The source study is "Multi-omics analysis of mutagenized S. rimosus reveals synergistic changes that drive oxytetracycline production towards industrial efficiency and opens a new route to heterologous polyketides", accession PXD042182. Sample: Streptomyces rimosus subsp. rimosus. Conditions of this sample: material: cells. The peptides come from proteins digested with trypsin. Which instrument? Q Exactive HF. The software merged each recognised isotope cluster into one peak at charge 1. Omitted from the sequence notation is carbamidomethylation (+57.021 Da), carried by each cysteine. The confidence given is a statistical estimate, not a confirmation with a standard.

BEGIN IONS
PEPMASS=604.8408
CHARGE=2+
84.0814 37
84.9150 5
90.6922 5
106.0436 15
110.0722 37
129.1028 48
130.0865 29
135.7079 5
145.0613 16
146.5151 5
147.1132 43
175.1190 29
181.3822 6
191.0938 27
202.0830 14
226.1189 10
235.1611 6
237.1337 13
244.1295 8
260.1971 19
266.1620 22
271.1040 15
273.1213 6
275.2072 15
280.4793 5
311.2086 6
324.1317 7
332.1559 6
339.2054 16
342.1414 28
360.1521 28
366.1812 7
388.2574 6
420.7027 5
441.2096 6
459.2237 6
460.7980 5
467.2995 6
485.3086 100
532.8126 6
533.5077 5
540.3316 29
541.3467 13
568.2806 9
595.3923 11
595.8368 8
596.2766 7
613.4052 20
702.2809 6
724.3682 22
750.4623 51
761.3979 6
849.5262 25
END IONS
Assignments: 84.0814 [immonium K-17], 110.0722 [immonium H], 129.1028 [y(1)-18], 130.0865 [y(1)-17], 145.0613 [b(2)], 147.1132 [y(1)], 202.0830 [b(3)], 226.1189 [internal PGA], 237.1337 [internal VH], 260.1971 [y(2)], 266.1620 [internal HK], 271.1040 [b(4)-18], 273.1213 [internal GGSA], 332.1559 [a(5)], 339.2054 [internal PGAL], 342.1414 [b(5)-18], 360.1521 [b(5)], 388.2574 [y(4)], 441.2096 [b(6)-18], 459.2237 [b(6)], 485.3086 [y(5)], 532.8126 [y(11)^2+], 568.2806 [a(7)], 595.8368 [parent-18^2+], 596.2766 [b(7)], 613.4052 [y(6)], 724.3682 [b(8)], 750.4623 [y(7)], 849.5262 [y(8)]
Putative IDs:
#1 SGGSAVHKPGALK, probability 0.99
Mods: none; Calculated monoisotopic mass: 1207.6673 Da; Intensity explained: 74%; From protein: Hypervirulence associated protein TUDOR domain-containing protein (SRIMR7_14905, A0ABY3Z0E9); Location: 58-70; Residues the ladder does not order: S1-G2, S4-A5, G10-A11